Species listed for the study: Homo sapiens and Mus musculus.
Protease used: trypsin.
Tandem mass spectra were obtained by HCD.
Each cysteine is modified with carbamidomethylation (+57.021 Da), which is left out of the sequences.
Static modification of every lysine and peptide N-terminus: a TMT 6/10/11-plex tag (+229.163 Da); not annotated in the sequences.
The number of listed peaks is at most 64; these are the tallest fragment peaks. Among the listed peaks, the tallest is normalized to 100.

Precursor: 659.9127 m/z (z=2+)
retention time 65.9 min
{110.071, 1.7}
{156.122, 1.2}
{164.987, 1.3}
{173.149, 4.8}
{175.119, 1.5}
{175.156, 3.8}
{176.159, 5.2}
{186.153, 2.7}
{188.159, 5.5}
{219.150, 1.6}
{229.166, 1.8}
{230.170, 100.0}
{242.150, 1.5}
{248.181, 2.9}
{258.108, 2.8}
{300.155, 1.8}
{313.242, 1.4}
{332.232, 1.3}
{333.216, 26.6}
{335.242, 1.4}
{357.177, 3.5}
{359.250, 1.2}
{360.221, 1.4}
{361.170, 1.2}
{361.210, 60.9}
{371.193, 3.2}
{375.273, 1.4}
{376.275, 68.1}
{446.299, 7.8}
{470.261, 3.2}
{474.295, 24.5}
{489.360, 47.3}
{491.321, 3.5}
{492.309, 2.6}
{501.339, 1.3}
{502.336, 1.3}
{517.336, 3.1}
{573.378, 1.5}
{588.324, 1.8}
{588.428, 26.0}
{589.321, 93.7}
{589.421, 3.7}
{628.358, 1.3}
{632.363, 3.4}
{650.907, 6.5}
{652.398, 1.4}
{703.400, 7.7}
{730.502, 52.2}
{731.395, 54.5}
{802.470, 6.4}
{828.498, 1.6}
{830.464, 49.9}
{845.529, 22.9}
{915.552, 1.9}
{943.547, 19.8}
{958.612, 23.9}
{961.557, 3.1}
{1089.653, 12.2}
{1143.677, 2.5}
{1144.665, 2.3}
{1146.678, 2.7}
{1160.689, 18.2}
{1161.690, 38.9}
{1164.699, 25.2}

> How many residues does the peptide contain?
A total of 8 residues.

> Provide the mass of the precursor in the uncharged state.
1317.811 Da, from (m/z − 1.00728) × 2.

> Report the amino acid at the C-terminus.
Lysine, symbol K.

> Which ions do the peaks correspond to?
376.275 -> y1 | 489.360 -> y2 | 588.428 -> y3 | 730.502 -> y5 | 845.529 -> y6 | 958.612 -> y7 | 361.210 -> b1 | 474.295 -> b2 | 589.321 -> b3 | 731.395 -> b5 | 830.464 -> b6 | 943.547 -> b7 | 359.250 -> y1-NH3 | 828.498 -> y6-NH3 | 333.216 -> a1 | 446.299 -> a2 | 703.400 -> a5 | 802.470 -> a6 | 915.552 -> a7 | 650.907 -> precursor-H2O++ | 242.150 -> AAV internal | 258.108 -> DAA internal | 300.155 -> LDA internal | 357.177 -> DAAV internal | 371.193 -> LDAA internal | 230.170 -> intact tag

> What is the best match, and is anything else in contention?
MLDAAVIK
Match confidence: firm, 99%

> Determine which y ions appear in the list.
y1, y2, y3, y5, y6 and y7.

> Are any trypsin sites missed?
No.

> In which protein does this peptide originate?
Serrate RNA effector molecule homolog (SRRT, Q9BXP5, Homo sapiens), residues 249 to 256; the same sequence is also encoded elsewhere (other genes: 1).

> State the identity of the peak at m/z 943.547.
The signal at m/z 943.547 corresponds to b7, namely the first 7 residues (MLDAAVI), charge 1+.